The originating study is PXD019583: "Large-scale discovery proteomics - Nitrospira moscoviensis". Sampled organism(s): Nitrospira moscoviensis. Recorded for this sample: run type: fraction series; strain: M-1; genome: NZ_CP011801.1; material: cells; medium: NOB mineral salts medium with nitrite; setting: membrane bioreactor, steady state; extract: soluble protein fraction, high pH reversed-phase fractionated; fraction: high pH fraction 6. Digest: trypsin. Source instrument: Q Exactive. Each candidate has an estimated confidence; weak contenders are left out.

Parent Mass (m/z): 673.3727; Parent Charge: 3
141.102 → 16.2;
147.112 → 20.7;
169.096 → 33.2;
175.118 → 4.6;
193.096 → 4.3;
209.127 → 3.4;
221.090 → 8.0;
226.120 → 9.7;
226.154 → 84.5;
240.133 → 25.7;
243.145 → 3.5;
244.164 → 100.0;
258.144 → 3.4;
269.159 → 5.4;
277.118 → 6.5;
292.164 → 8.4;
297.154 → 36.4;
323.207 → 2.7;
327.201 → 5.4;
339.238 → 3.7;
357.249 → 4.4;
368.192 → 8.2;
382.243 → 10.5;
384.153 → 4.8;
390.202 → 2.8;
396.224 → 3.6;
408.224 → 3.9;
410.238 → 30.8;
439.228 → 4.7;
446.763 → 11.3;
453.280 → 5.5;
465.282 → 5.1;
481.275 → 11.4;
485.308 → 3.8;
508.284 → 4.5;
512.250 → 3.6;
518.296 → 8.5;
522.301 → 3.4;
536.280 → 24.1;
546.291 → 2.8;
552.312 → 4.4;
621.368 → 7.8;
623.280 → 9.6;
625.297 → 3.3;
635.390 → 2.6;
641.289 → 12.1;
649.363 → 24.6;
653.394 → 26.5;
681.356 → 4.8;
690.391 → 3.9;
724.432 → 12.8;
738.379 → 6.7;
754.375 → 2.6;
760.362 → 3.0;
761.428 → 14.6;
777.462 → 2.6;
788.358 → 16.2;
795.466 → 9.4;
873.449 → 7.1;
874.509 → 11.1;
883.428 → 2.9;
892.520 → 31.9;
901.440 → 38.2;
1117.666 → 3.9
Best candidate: YGYKEFLPKPAAPAGAIPK (prob. 0.99)
Elemental formula: C98H148N22O24
Precursor mass error: -3.7 ppm
Matched intensity: 76%
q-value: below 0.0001
Source protein: 2-oxoacid:ferredoxin oxidoreductase, beta subunit (forB, A0A0K2G8D4)
Residues: 280-298
Species: Nitrospira moscoviensis
Measured neutral mass: 2017.096 Da
Residues the ladder does not order: Y1-G2, P8-K9, P13-A14, G15-A16
Annotation: 141.102 internal-PA-CO, 147.112 y1, 169.096 internal-PA, 193.096 a2, 221.090 b2, 226.154 y2-H2O, 240.133 internal-PAA, 244.164 y2, 258.144 internal-KE, 277.118 internal-EF, 292.164 internal-YK, 297.154 internal-APAG, 323.207 internal-PKP, 327.201 y7(2+), 339.238 y3-H2O, 357.249 y3, 384.153 b3, 390.202 internal-EFL, 408.224 internal-PAAPA, 410.238 internal-PAGAI, 446.763 y10(2+), 465.282 internal-PKPAA, 485.308 y5, 512.250 b4, 518.296 internal-KEFL, 623.280 b5-H2O, 641.289 b5, 653.394 y7, 724.432 y8, 760.362 a6, 788.358 b6, 795.466 y9, 873.449 a7, 883.428 b7-H2O, 892.520 y10, 901.440 b7, 1117.666 y12